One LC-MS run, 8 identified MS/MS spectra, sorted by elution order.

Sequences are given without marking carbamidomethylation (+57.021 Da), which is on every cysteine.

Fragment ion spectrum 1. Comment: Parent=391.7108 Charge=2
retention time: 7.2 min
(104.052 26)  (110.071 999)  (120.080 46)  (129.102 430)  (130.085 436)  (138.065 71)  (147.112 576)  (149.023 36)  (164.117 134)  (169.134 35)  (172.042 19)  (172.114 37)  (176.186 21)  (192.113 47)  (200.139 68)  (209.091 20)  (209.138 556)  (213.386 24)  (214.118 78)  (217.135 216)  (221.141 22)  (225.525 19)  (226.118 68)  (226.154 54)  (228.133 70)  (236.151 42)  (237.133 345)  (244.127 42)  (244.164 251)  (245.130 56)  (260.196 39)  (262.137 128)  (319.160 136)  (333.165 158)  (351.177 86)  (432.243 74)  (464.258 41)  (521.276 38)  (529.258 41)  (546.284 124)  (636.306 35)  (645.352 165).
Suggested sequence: HVNLGDK
Probability: 99%
Precursor neutral mass: 781.407 Da | Stretches of unproven order: none
Fragment annotation: 147.112 y1, 262.137 y2, 319.160 y3, 432.243 y4, 546.284 y5, 645.352 y6, 237.133 b2, 351.177 b3, 464.258 b4, 521.276 b5, 636.306 b6, 129.102 y1-H2O, 130.085 y1-NH3, 244.127 y2-H2O, 529.258 y5-NH3, 333.165 b3-H2O, 209.138 a2, 200.139 int(NL-CO), 214.118 int(VN), 228.133 int(NL), 110.071 Imm-H

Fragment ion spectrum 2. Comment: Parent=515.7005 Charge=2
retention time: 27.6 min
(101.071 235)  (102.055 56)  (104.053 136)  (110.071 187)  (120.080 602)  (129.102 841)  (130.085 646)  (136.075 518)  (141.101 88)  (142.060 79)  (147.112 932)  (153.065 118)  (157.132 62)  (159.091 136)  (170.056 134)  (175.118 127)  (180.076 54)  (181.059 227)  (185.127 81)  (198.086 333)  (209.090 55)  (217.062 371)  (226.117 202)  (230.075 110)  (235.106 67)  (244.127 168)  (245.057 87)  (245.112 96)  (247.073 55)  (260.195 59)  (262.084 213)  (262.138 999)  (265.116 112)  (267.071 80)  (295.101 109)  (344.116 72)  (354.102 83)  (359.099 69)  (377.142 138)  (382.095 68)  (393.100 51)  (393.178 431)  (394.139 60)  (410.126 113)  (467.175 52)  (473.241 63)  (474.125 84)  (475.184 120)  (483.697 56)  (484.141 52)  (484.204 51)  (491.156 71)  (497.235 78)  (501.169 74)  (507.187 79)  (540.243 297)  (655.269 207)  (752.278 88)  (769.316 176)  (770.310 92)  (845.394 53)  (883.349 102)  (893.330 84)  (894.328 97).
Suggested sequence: M[+15.9949]NNDFMDK
Probability: 99%
Precursor neutral mass: 1029.386 Da | Stretches of unproven order: none
Fragment annotation: 147.112 y1, 262.138 y2, 393.178 y3, 540.243 y4, 655.269 y5, 769.316 y6, 883.349 y7, 262.084 b2, 491.156 b4, 129.102 y1-H2O, 130.085 y1-NH3, 244.127 y2-H2O, 245.112 y2-NH3, 752.278 y6-NH3, 198.086 b2-CH4SO, 245.057 b2-NH3, 359.099 b3-NH3, 474.125 b4-NH3, 483.697 precursor-CH4SO++, 507.187 precursor-NH3++, 230.075 int(ND), 247.073 int(MD), 344.116 int(NND), 377.142 int(NDF), 394.139 int(DFM), 104.053 Imm-M, 120.080 Imm-F

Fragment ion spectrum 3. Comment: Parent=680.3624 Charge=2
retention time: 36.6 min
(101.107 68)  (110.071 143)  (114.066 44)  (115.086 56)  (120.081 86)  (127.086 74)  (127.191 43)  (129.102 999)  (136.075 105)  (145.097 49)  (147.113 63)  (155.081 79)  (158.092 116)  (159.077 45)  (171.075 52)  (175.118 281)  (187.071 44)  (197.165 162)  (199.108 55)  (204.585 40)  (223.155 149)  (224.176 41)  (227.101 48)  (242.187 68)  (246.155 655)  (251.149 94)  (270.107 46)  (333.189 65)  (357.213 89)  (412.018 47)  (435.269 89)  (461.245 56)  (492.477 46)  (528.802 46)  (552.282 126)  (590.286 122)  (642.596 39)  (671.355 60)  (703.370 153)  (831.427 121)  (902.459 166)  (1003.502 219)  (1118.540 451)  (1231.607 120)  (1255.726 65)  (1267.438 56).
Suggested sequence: KIDTAQIEQSAR
Probability: 99%
Precursor neutral mass: 1358.710 Da | Stretches of unproven order: K1-I2
Fragment annotation: 175.118 y1, 246.155 y2, 333.189 y3, 461.245 y4, 590.286 y5, 703.370 y6, 831.427 y7, 902.459 y8, 1003.502 y9, 1118.540 y10, 242.187 b2, 357.213 b3, 158.092 y1-NH3, 224.176 b2-H2O, 101.107 a1, 671.355 precursor-H2O++, 159.077 int(SA)

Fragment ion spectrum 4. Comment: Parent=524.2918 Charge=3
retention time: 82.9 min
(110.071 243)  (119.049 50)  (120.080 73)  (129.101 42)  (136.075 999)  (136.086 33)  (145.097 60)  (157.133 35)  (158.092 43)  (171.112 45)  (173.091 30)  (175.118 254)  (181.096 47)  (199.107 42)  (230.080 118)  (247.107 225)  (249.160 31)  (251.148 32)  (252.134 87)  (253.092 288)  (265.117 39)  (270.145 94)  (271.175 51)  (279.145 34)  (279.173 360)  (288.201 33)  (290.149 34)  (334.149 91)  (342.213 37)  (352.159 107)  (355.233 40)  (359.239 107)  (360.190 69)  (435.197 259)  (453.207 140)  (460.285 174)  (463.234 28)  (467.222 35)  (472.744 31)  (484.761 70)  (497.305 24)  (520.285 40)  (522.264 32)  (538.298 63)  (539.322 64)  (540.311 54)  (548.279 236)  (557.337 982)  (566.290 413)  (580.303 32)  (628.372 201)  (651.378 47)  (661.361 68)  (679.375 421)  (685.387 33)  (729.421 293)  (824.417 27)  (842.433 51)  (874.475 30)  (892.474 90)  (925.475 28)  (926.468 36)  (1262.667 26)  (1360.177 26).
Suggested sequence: HDVTILYTAPTAIR
Probability: 99%
Precursor neutral mass: 1569.854 Da | Stretches of unproven order: H1-D2
Fragment annotation: 175.118 y1, 288.201 y2, 359.239 y3, 460.285 y4, 557.337 y5, 279.173 y5++, 628.372 y6, 729.421 y7, 892.474 y8, 253.092 b2, 352.159 b3, 453.207 b4, 566.290 b5, 679.375 b6, 842.433 b7, 158.092 y1-NH3, 271.175 y2-NH3, 342.213 y3-NH3, 539.322 y5-H2O, 540.311 y5-NH3, 874.475 y8-H2O, 651.378 y12-NH3++, 334.149 b3-H2O, 435.197 b4-H2O, 548.279 b5-H2O, 661.361 b6-H2O, 824.417 b7-H2O, 925.475 b8-H2O, 463.234 b8-H2O++, 538.298 a5, 145.097 int(TA-CO), 171.112 int(PT-CO), 173.091 int(TA), 181.096 int(PT-H2O), 199.107 int(PT), 247.107 int(YT-H2O), 252.134 int(TAP-H2O), 265.117 int(YT), 270.145 int(TAP), 110.071 Imm-H, 136.075 Imm-Y

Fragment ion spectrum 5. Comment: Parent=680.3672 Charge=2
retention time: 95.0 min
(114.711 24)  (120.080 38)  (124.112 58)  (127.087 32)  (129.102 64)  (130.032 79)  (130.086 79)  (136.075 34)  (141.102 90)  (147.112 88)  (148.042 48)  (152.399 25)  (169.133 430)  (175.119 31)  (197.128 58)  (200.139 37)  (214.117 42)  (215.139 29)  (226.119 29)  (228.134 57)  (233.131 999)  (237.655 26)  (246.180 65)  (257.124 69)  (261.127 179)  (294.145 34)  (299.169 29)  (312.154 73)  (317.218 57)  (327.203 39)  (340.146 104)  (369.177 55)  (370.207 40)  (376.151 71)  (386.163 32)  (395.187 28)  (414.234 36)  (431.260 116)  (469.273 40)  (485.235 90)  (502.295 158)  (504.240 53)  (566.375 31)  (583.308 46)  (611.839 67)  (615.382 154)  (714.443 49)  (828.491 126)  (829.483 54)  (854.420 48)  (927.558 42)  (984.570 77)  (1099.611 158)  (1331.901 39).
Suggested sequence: M[+15.9949]IDGVNVLANAVK
Probability: 99%
Precursor neutral mass: 1358.720 Da | Stretches of unproven order: M1-I2
Fragment annotation: 147.112 y1, 246.180 y2, 317.218 y3, 431.260 y4, 502.295 y5, 615.382 y6, 714.443 y7, 828.491 y8, 927.558 y9, 984.570 y10, 1099.611 y11, 261.127 b2, 376.151 b3, 129.102 y1-H2O, 130.086 y1-NH3, 414.234 y4-NH3, 197.128 b2-CH4SO, 312.154 b3-CH4SO, 369.177 b4-CH4SO, 233.131 a2, 214.117 int(VN), 257.124 int(ANA), 299.169 int(LAN), 327.203 int(NVL), 370.207 int(GVNV), 386.163 int(DGVN)

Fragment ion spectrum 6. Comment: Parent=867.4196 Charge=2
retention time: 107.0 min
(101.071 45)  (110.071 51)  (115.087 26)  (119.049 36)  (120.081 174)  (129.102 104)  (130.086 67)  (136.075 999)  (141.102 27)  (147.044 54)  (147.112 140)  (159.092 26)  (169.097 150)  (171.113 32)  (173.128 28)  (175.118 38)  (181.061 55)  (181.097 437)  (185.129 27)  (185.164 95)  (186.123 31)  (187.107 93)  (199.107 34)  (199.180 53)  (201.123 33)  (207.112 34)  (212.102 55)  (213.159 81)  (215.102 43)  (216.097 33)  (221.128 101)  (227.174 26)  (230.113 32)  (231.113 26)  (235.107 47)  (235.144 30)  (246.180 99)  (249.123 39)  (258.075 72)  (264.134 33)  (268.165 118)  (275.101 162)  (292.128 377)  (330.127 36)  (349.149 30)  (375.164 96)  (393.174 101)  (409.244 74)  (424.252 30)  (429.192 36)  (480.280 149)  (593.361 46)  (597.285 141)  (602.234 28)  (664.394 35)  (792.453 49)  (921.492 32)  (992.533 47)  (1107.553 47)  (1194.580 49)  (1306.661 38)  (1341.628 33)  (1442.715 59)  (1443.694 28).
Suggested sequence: YQTFSDAEQAIAYVK
Probability: 99%
Precursor neutral mass: 1732.825 Da | Stretches of unproven order: Y1-Q2
Fragment annotation: 147.112 y1, 246.180 y2, 409.244 y3, 480.280 y4, 593.361 y5, 664.394 y6, 792.453 y7, 921.492 y8, 992.533 y9, 1107.553 y10, 1194.580 y11, 1442.715 y13, 292.128 b2, 393.174 b3, 129.102 y1-H2O, 130.086 y1-NH3, 275.101 b2-NH3, 375.164 b3-H2O, 264.134 a2, 185.129 int(AI), 207.112 int(FS-CO), 212.102 int(QT-H2O), 221.128 int(TF-CO), 230.113 int(QT), 231.113 int(TF-H2O), 235.107 int(FS), 249.123 int(TF), 101.071 Imm-Q, 120.081 Imm-F, 136.075 Imm-Y

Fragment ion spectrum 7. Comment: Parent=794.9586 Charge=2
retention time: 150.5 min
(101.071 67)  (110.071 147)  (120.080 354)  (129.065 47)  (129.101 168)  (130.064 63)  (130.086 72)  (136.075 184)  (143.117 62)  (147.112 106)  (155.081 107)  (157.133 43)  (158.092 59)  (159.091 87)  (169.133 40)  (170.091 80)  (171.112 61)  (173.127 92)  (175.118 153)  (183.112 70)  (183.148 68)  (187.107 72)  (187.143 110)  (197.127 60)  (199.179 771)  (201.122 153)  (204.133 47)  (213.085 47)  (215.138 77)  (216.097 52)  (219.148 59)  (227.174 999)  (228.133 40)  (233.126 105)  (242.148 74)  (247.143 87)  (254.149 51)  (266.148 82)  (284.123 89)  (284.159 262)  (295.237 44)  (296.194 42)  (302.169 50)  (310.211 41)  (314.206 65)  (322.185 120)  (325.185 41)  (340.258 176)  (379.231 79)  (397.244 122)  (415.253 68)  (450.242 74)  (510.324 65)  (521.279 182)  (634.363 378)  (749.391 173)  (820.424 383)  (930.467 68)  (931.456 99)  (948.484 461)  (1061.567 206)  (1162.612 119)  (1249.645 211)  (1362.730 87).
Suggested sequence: LLLSTLQADIAQFR
Probability: 99%
Precursor neutral mass: 1587.903 Da | Stretches of unproven order: none
Fragment annotation: 175.118 y1, 322.185 y2, 450.242 y3, 521.279 y4, 634.363 y5, 749.391 y6, 820.424 y7, 948.484 y8, 1061.567 y9, 1162.612 y10, 1249.645 y11, 1362.730 y12, 227.174 b2, 340.258 b3, 158.092 y1-NH3, 930.467 y8-H2O, 931.456 y8-NH3, 510.324 b5-H2O, 199.179 a2, 173.127 int(LS-CO), 183.112 int(LS-H2O), 187.143 int(TL-CO), 197.127 int(TL-H2O), 201.122 int(LS), 215.138 int(TL), 242.148 int(LQ), 284.159 int(LST-H2O), 296.194 int(LLS-H2O), 302.169 int(LST), 314.206 int(LLS), 415.253 int(LLST), 101.071 Imm-Q, 120.080 Imm-F

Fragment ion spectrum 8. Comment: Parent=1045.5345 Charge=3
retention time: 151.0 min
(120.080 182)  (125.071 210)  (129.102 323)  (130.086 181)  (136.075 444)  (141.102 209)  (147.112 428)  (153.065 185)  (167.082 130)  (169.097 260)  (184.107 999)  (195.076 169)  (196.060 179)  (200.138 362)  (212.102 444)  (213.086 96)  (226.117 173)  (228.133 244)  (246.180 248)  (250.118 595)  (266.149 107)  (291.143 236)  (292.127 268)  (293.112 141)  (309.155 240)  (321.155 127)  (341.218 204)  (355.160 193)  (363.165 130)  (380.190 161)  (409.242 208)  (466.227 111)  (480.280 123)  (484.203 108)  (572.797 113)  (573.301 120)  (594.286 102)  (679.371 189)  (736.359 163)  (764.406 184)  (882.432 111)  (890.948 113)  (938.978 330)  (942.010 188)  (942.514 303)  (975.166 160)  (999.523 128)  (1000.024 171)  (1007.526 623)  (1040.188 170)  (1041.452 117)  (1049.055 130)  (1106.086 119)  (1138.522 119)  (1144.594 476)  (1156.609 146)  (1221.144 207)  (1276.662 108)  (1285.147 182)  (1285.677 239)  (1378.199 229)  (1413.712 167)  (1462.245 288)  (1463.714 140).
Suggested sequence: NPPAGEEETLVDLLENRIPPGVDQAAYVK
Probability: 90%
Precursor neutral mass: 3133.582 Da | Stretches of unproven order: N1-P2, G5-E6, E7-L10, L13-E15, N16-I18, P19-D23, Q24-A25
Fragment annotation: 147.112 y1, 246.180 y2, 409.242 y3, 480.280 y4, 679.371 y6, 1144.594 y11, 572.797 y11++, 764.406 y14++, 942.010 y17++, 999.523 y18++, 1049.055 y19++, 1285.147 y23++, 1378.199 y25++, 1413.712 y26++, 1462.245 y27++, 975.166 y27+++, 212.102 b2, 309.155 b3, 380.190 b4, 129.102 y1-H2O, 130.086 y1-NH3, 1276.662 y23-NH3++, 195.076 b2-NH3, 291.143 b3-H2O, 292.127 b3-NH3, 363.165 b4-NH3, 184.107 a2, 141.102 int(PA-CO), 169.097 int(PA), 226.117 int(PAG), 266.149 int(PPA), 355.160 int(PAGE), 466.227 int(PPGVD), 484.203 int(PAGEE), 594.286 int(PPGVDQ), 136.075 Imm-Y, 573.301 y11++ isotope, 942.514 y17++ isotope, 1000.024 y18++ isotope

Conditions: The sample was digested using trypsin. MS instrument: Q Exactive | fragmentation: HCD.